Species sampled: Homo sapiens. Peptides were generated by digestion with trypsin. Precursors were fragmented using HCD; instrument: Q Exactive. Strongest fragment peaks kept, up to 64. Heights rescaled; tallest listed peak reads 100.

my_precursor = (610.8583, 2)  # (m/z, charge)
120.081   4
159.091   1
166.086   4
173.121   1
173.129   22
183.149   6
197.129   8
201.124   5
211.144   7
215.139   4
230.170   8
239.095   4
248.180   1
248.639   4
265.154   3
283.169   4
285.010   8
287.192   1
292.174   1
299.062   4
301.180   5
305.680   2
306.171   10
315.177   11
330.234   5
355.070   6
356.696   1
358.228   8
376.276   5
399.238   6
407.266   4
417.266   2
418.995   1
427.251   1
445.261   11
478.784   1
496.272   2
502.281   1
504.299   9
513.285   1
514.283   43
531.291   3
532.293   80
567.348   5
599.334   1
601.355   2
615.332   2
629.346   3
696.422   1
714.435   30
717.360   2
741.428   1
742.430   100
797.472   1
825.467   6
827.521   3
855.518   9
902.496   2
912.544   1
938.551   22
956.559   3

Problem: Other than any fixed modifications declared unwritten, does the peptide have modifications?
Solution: Yes, the peptide is modified: a TMT 6/10/11-plex tag on the N-terminus.

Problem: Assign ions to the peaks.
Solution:
120.081: F immonium
166.086: y1
173.129: internal TV-CO
183.149: internal PL-CO
197.129: internal IT-H2O
201.124: internal TV
211.144: internal PL
215.139: internal IT
230.170: whole tag
265.154: y2
287.192: b1
330.234: a2
358.228: b2
417.266: a3
427.251: b3-H2O
445.261: b3
504.299: a4
514.283: b4-H2O
532.293: b4
601.355: a5
629.346: b5
714.435: a6
742.430: b6
827.521: a7
855.518: b7
938.551: b8-H2O
956.559: b8

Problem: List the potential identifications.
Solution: [TMT6plex]-GASSPLITVF
Posterior probability: 0.99